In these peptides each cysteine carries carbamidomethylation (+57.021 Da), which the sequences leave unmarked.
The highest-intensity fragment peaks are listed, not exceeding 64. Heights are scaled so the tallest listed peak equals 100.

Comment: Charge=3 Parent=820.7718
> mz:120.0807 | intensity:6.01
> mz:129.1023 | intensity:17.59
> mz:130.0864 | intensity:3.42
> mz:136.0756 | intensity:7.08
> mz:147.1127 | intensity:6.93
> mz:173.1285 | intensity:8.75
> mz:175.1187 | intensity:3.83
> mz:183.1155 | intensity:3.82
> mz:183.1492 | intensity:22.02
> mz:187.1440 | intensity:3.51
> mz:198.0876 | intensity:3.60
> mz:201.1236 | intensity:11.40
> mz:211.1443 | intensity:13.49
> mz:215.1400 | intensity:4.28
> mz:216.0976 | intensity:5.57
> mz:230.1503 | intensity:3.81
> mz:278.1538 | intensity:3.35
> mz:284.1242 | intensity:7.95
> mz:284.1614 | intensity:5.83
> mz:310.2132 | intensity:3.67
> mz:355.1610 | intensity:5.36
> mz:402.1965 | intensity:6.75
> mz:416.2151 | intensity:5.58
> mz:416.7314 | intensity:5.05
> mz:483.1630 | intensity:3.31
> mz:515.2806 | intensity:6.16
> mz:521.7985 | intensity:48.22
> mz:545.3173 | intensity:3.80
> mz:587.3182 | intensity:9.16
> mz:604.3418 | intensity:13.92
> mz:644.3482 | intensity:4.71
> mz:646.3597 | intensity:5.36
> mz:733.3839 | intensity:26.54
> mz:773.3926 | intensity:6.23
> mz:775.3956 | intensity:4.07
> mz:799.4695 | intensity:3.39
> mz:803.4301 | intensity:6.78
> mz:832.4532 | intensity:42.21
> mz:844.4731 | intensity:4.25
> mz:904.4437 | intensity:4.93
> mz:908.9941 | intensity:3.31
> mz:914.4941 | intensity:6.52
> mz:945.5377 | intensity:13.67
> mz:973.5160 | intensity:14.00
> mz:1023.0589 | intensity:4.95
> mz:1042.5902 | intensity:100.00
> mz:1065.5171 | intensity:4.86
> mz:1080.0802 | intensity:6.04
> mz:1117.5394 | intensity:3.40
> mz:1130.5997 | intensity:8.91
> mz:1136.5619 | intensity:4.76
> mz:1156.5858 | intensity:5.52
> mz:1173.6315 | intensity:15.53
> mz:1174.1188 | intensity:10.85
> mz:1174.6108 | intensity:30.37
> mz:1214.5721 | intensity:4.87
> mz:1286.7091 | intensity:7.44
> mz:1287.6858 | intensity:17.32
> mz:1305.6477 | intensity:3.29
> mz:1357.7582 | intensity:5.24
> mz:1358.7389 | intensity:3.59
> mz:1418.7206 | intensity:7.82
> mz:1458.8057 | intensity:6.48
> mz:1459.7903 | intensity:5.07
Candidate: ISTNVEETKTALMPIVESVRDK
Probability correct: 0.99
Formula: C105H182N28O37S
Calculated monoisotopic mass: 2459.2941 Da
Precursor error: -0.2 ppm
Matched intensity: 82%
Cleavages seen: 17 of 21
Taxon: Dicentrarchus labrax
Order not shown by the fragments: T8-K9, S18-D21
Assignments: 129.1023 [y1-18] | 130.0864 [y1-17] | 147.1127 [y1] | 173.1285 [a2] | 183.1155 [b2-18] | 183.1492 [internal PI-28] | 198.0876 [internal TN-18] | 201.1236 [b2] | 211.1443 [internal PI] | 216.0976 [internal TN] | 230.1503 [internal TK] | 284.1614 [b3-18] | 310.2132 [internal PIV] | 402.1965 [internal STNV] | 416.2151 [b4] | 416.7314 [y7^2] | 515.2806 [b5] | 521.7985 [y9^2] | 587.3182 [y10^2] | 604.3418 [y5] | 644.3482 [b12^2] | 733.3839 [y6] | 832.4532 [y7] | 844.4731 [y15^2] | 908.9941 [y16^2] | 945.5377 [y8] | 973.5160 [y17^2] | 1023.0589 [y18^2] | 1042.5902 [y9] | 1080.0802 [y19^2] | 1130.5997 [y20^2] | 1156.5858 [b11-18] | 1173.6315 [y10] | 1174.1188 [y21^2] | 1174.6108 [b11] | 1286.7091 [y11] | 1287.6858 [b12] | 1357.7582 [y12] | 1418.7206 [b13] | 1458.8057 [y13]

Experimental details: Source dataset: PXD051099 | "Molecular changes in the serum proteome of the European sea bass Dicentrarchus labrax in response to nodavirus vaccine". Origin (species): Dicentrarchus labrax. Sample details: material: blood serum. Cleaved with trypsin. The mass spectrometer was Orbitrap Exploris 480.